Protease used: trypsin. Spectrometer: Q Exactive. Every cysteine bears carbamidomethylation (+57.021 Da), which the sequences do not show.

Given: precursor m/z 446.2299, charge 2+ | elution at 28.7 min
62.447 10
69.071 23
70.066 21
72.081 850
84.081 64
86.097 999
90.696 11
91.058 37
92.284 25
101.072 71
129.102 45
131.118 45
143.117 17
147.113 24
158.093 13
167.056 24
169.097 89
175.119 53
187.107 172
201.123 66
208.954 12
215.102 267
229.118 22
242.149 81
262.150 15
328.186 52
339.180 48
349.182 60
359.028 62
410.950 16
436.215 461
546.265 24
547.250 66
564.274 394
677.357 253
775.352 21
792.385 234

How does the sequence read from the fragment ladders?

The 2+ precursor ion, m/z 446.2299, has neutral mass 890.445 Da.

y series | from C-terminus | start H2O + H+ (19.018):
y1 175.119: +156.101 = R
y2 262.150: +87.031 = S
y3 349.182: +87.032 = S
y4 436.215: +87.033 = S
y5 564.274: +128.059 = Q
y6 677.357: +113.083 = L/I
y7 792.385: +115.028 = D
Last y -> MH+ (whole peptide): 99.07 = V

b series | from N-terminus | start H+ (1.007):
b2 215.102: +214.095 = a gap that could be D + V
b3 328.186: +113.084 = L/I

Assigned peptide VDIQSSSR, theoretical mass 890.446 Da. Note that the steps do not separate L from I.

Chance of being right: 99%
Peak identities:
imm. V: 72.08
imm. L/I: 86.10
imm. Q: 101.07
y1-NH3: 158.09
y1: 175.12
a2: 187.11
internal-DI-CO: 201.12
b2: 215.10
internal-DI: 229.12
internal-IQ: 242.15
y2: 262.15
b3: 328.19
y6²⁺: 339.18
y3: 349.18
y4: 436.22
y5-H2O: 546.27
y5-NH3: 547.25
y5: 564.27
y6: 677.36
y7-NH3: 775.35
y7: 792.39